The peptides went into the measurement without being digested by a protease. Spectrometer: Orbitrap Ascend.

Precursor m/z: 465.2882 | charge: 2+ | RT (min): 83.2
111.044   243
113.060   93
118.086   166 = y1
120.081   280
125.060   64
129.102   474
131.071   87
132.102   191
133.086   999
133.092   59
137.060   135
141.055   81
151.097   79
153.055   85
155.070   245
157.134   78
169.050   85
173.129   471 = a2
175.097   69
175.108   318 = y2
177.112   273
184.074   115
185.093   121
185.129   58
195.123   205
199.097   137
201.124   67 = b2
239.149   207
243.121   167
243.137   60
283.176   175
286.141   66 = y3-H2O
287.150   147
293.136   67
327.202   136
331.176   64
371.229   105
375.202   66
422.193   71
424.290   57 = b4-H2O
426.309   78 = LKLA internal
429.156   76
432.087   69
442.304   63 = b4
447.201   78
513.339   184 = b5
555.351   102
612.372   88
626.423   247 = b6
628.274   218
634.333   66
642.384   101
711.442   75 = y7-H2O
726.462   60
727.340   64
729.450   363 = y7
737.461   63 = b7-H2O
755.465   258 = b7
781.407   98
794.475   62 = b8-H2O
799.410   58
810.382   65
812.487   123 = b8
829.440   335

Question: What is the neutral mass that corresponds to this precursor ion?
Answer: Evaluating 2 × (m/z − 1.00728) gives 928.562 Da.

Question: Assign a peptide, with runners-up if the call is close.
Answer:
1. SLKLALEGV 99%

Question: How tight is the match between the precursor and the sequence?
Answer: Calc. m/z 465.2869, error +2.7 ppm.

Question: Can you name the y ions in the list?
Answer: y1, y2 and y7.